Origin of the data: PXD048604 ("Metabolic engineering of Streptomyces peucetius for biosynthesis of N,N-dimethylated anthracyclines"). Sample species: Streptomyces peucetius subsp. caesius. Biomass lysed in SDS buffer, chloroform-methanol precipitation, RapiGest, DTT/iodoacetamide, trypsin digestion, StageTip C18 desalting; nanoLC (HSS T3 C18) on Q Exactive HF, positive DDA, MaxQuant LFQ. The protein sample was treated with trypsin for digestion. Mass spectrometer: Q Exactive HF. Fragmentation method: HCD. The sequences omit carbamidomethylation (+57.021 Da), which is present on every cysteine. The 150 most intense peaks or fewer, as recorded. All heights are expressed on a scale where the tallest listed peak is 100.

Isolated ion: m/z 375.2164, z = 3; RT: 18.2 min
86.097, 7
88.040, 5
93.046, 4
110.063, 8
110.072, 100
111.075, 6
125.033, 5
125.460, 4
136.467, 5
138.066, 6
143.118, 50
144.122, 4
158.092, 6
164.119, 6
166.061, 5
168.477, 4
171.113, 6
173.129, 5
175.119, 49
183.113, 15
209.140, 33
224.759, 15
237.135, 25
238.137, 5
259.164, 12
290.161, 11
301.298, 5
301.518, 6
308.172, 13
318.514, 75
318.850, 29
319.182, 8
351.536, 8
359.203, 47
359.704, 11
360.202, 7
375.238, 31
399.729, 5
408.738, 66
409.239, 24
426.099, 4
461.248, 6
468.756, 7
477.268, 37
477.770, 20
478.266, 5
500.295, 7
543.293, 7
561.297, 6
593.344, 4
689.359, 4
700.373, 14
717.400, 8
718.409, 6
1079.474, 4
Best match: AVHVAESVRR, probability 99%
Elemental formula: C47H82N18O14
Calculated monoisotopic mass: 1122.6258 Da
Error: +1.4 ppm
Backbone bonds with an ion: 6 of 9
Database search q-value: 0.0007
Protein: MoxR family ATPase (OGH68_09145, A0ABY6I7C0)
Residues: 223-232
Neutral mass: 1122.627 Da
Residues the ladder does not order: A5-E6, S7-R9
Fragment assignments: 175.119 (y1) | 259.164 (y4++) | 717.400 (y6) | 359.203 (y6++) | 408.738 (y7++) | 477.268 (y8++) | 318.514 (y8+++) | 351.536 (y9+++) | 171.113 (b2) | 308.172 (b3) | 158.092 (y1-NH3) | 500.295 (y4-NH3) | 700.373 (y6-NH3) | 399.729 (y7-H2O++) | 468.756 (y8-NH3++) | 290.161 (b3-H2O) | 143.118 (a2) | 209.140 (VH-CO internal) | 237.135 (VH internal) | 110.072 (imm H) | 111.075 (imm H isotope) | 144.122 (a2 isotope) | 238.137 (VH internal isotope) | 318.850 (y8+++ isotope) | 319.182 (y8+++ 2nd isotope) | 359.704 (y6++ isotope) | 360.202 (y6++ 2nd isotope) | 409.239 (y7++ isotope) | 477.770 (y8++ isotope) | 718.409 (y6 isotope)